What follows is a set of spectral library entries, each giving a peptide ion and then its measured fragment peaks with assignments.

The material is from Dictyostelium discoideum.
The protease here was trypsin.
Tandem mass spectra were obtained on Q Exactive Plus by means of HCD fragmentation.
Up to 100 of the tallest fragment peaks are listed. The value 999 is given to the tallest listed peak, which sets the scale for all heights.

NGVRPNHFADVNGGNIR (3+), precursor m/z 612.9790
129.102	377	?
136.075	344	?
147.113	103	?
172.071	185	b2
175.119	461	y1
178.053	641	?
210.025	361	?
211.010	160	?
221.091	161	?
280.067	98	?
288.202	94	y2
294.181	111	?
320.158	84	?
334.141	97	int(FAD)
357.067	140	?
365.691	182	?
374.204	979	?
379.688	131	b7-NH3^2
388.203	890	b7^2
417.834	97	?
427.243	154	b4
427.996	82	?
446.000	84	?
447.740	176	?
459.269	86	y4
461.736	608	b8^2
497.258	145	b9^2
516.292	515	y5
517.116	88	?
554.768	962	b10^2
607.299	197	prec-NH3^3
610.345	128	a6
630.332	970	y6
638.336	960	b6
687.689	100	?
729.403	951	y7
741.343	108	?
747.400	172	a7
758.370	175	b7-NH3
775.396	999	b7
844.426	720	y8
845.414	133	?
915.464	944	y9
949.448	98	?
1062.534	207	y10
Match probability: 99%

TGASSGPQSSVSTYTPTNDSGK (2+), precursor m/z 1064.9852
136.075	64	imm. Y
159.076	177	b2
179.223	44	?
200.721	41	?
204.134	60	y2
226.118	210	int(PQ)
291.166	193	y3
313.152	187	int(PQS)
370.171	68	int(SGPQ)
406.193	59	y4
435.885	53	?
520.239	86	y5
582.314	57	?
621.292	78	?
660.726	52	?
701.314	71	y7-NH3
718.338	999	y7
819.386	472	y8
835.385	56	?
842.360	72	b10-H2O
942.462	58	?
1056.983	100	?
1083.506	80	y10
1170.527	339	y11
1310.587	50	b14
1357.581	56	?
1443.649	78	y14
1668.772	68	y16
2158.316	65	?
Match probability: 99%

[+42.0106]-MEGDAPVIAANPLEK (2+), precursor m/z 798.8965
129.102	90	y1-H2O
130.087	68	y1-NH3
146.064	142	a1
147.113	154	y1
157.097	56	?
167.081	36	?
169.061	97	int(EG-H2O)
169.097	39	int(AP)
169.134	225	int(PV-CO)
174.059	264	b1
178.052	28	?
183.149	82	int(PL-CO)
185.092	67	?
187.071	49	int(EG)
197.129	214	int(PV)
199.108	96	?
200.139	43	?
201.123	37	?
211.144	65	int(PL)
219.149	259	?
227.103	119	?
235.107	38	?
240.134	40	?
247.144	159	?
256.093	35	?
257.126	27	int(AAN)
258.145	81	y2-H2O
260.196	87	?
261.159	30	?
268.165	39	int(APV)
276.156	86	y2
284.088	359	int(EGD-H2O)
296.124	53	?
302.098	540	int(EGD)
309.120	50	?
310.213	99	int(PVI)
314.134	34	?
325.187	50	int(NPL)
334.176	93	?
339.203	29	?
340.187	100	int(PLE)
341.219	44	?
355.125	88	?
356.146	161	?
360.122	64	b3
373.136	197	int(EGDA)
373.282	45	?
381.250	104	int(APVI)
389.240	27	y3
421.181	39	?
443.175	55	?
452.289	48	int(PVIAA)
469.227	38	?
472.349	28	?
475.150	356	b4
486.293	409	y4
526.312	165	y10^2
528.178	46	b5-H2O
546.187	463	b5
549.306	34	?
556.262	33	?
561.827	54	y11^2
566.336	56	?
600.336	190	y5
631.340	237	?
647.855	35	y13^2
665.851	36	?
671.376	214	y6
674.856	143	?
675.358	152	?
706.422	30	?
712.378	128	y14^2
729.453	56	?
742.302	62	b7
742.413	445	y7
753.873	55	?
775.885	29	?
788.914	46	?
789.425	92	?
789.910	63	?
793.448	147	?
802.397	29	?
855.510	274	?
906.534	74	?
926.428	66	b9
935.400	63	?
954.565	74	y9
971.583	33	?
997.469	28	b10
1035.578	73	?
1051.615	999	y10
1065.457	41	?
1122.660	80	y11
1197.684	35	?
1237.681	33	y12
1261.668	94	?
1284.704	29	?
1294.700	35	y13
1348.688	53	?
1349.698	56	?
Match probability: 90%